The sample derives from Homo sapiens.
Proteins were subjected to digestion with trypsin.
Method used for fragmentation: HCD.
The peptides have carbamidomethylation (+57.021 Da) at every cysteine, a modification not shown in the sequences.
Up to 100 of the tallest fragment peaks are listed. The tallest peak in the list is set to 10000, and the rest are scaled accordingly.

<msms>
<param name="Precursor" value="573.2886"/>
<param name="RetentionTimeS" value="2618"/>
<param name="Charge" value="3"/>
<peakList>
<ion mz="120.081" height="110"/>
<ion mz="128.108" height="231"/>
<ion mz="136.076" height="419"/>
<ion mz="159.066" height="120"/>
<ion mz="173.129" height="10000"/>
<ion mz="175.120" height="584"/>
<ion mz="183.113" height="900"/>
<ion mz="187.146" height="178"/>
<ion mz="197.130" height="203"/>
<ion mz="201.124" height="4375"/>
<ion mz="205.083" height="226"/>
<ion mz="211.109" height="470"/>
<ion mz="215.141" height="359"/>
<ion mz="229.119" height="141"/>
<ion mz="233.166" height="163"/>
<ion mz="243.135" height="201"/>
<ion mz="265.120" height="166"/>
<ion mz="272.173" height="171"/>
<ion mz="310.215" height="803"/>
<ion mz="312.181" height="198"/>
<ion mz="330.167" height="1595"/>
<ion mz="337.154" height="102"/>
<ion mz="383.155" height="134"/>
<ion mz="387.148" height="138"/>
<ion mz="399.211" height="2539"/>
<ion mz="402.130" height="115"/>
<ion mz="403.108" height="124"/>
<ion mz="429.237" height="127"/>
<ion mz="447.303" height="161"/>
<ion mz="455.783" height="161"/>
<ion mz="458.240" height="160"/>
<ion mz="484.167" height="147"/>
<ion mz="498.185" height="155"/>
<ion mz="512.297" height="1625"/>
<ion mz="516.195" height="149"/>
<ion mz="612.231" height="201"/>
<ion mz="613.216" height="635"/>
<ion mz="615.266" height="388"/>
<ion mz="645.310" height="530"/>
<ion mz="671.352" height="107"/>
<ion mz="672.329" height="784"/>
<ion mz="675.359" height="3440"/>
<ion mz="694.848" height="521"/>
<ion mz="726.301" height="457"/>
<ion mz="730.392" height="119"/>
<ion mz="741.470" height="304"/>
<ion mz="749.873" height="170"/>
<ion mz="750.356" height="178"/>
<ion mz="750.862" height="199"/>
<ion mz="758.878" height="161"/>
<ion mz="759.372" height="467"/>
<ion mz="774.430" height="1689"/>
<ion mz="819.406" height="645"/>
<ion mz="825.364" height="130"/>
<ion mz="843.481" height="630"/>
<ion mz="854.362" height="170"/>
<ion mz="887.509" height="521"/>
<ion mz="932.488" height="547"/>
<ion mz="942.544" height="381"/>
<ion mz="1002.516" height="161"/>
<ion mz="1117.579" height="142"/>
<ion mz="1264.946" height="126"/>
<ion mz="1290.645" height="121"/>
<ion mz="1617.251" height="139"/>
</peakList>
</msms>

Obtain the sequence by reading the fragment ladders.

The precursor m/z of 573.2886 at charge 3+ translates to a neutral mass of 1716.844 Da.

We read the y series from the C-terminus, starting from water plus a proton (19.018):
y1 175.120: +156.102 = R
y2 312.181: +137.061 = H
y3 399.211: +87.030 = S
y4 512.297: +113.086 = L/I
y5 675.359: +163.062 = Y
y6 774.430: +99.071 = V
y7 887.509: +113.079 = L/I
y9 1117.579: +230.070 = a gap consistent with D + D
MH+ - last y ion: 600.27 = a stretch that the mass alone does not identify

For the b series, read from the N-terminus and start from a proton (1.007):
b2 201.124: +200.117 = a gap that may be L/I + S, or T + V (this step gives no order)
b3 330.167: +129.043 = E
b4 429.237: +99.070 = V

Given the precursor mass, the b ion at 429.237 and the y ion at 1117.579 break bonds that are 172.04 apart: a gap that may be D + G (this step gives no order)

The steps fix [200.117]EV[172.04][230.070]LVYLSHR, where a mass stands for residues that they leave open. I and L are not distinguished.

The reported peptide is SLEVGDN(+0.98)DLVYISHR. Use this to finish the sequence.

200.117 = SL (calculated 200.116)
172.04 = GD (calculated 172.048)
230.070 = N(+0.98)D (calculated 230.054)
The whole peptide comes to 1716.832 Da, against 1716.844 measured.

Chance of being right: 99%
Ions assigned:
* 175.120 = y_1
* 312.181 = y_2
* 399.211 = y_3
* 512.297 = y_4
* 675.359 = y_5
* 774.430 = y_6
* 887.509 = y_7
* 1117.579 = y_9
* 645.310 = y_11²⁺
* 694.848 = y_12²⁺
* 759.372 = y_13²⁺
* 201.124 = b_2
* 330.167 = b_3
* 429.237 = b_4
* 750.356 = y_13-H2O²⁺
* 750.862 = y_13-NH3²⁺
* 183.113 = b_2-H2O
* 173.129 = a_2
* 211.109 = int. EV-H2O
* 215.141 = int. LE-CO
* 229.119 = int. EV
* 243.135 = int. LE
* 403.108 = int. GDN(+0.98)D
* 136.076 = immonium Y